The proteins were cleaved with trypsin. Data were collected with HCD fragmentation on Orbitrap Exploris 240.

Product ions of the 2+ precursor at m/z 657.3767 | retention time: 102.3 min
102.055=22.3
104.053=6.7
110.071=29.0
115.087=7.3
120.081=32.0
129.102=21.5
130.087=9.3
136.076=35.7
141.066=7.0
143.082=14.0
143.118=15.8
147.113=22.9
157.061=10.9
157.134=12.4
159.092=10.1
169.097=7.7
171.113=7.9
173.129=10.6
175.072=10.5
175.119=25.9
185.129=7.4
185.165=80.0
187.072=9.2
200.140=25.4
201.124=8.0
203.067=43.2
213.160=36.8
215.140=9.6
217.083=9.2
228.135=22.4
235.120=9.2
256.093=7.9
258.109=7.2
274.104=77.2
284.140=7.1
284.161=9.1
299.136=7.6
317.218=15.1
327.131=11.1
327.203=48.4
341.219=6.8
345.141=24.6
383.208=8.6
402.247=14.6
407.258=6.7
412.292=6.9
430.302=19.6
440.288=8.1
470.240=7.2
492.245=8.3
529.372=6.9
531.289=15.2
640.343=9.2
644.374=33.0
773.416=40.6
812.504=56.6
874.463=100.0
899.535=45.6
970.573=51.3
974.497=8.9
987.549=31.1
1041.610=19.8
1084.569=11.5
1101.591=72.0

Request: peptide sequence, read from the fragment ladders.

The precursor ion (m/z 657.3767, charge 2+) has a neutral mass of 1312.739 Da.

In the y series, reading runs from the C-terminus and begins at water plus a proton (19.018):
y1 175.119: +156.101 = R
y3 402.247: +227.128 = a gap consistent with A + R, or L/I + N, or Q + V
y4 531.289: +129.042 = E
y5 644.374: +113.085 = L/I
y6 773.416: +129.042 = E
y7 874.463: +101.047 = T
y8 987.549: +113.086 = L/I
y9 1101.591: +114.042 = N
Beyond the last y ion, up to the whole peptide (MH+): 212.16 = a gap consistent with L/I + V

From the N-terminus, the b series, with one proton (1.007) as its origin:
b2 213.160: +212.153 = a gap consistent with L/I + V
b3 327.203: +114.043 = N
b4 440.288: +113.085 = L/I

These steps get as far as (212.153 Da)NLTELE(227.128 Da)R, leaving the gaps open. L is written for L/I.

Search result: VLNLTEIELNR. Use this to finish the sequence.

Gap 212.153 -> VL (212.152)
Gap 227.128 -> LN (227.127)
The whole peptide comes to 1312.735 Da, against 1312.739 measured.

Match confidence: firm, 99%
What each peak is: 102.055 is imm(E), 175.119 is y1, 185.165 is a2, 213.160 is b2, 327.203 is b3, 341.219 is internal LNL, 402.247 is y3, 412.292 is a4, 440.288 is b4, 531.289 is y4, 644.374 is y5, 773.416 is y6, 874.463 is y7, 987.549 is y8, 1084.569 is y9-NH3, 1101.591 is y9